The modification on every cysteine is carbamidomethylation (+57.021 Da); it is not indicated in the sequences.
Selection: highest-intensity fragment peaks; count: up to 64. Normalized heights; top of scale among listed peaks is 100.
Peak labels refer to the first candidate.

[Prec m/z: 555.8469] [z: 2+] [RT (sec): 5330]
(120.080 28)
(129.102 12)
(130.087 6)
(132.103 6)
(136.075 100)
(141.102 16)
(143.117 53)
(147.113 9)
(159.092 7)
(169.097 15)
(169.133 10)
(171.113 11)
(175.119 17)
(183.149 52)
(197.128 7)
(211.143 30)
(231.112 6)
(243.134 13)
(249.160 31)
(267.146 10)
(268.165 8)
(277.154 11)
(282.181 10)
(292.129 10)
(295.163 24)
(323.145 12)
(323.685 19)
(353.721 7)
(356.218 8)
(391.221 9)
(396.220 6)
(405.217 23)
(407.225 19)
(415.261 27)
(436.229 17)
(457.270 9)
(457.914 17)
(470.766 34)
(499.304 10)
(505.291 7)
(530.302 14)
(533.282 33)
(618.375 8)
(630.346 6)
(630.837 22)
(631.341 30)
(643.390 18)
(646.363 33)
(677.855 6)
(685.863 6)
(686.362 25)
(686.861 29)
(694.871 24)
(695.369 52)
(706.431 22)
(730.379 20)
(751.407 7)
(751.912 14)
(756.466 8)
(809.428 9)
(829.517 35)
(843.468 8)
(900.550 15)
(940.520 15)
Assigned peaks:
y1-H2O	129.102
y1-NH3	130.087
Imm-Y	136.075
y1	147.113
a2	183.149
b2	211.143
internal APV	268.165
b3	282.181
y3	407.225
y7++	415.261
y9++	499.304
y7	829.517
y8	900.550
Peptide call: LPAPVLLPYK (confidence 0.98)
Modified residues: none | Molecular formula: C56H91N11O12 | Calculated monoisotopic mass: 1109.6849 Da | Error: -5.1 ppm | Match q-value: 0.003 | Measured neutral mass: 1109.679 Da | Residues the ladder does not order: P4-L7, P8-Y9

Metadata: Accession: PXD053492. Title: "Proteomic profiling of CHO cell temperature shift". Sample organism: Cricetulus griseus. The sample: strain: CHO-K1 (monoclonal antibody producing); material: cells; medium: SFM-II; treatment: temperature shift to 31 °C. Proteolysis was carried out with trypsin. Mass spectrometer: Orbitrap Eclipse. Fragmentation method: HCD.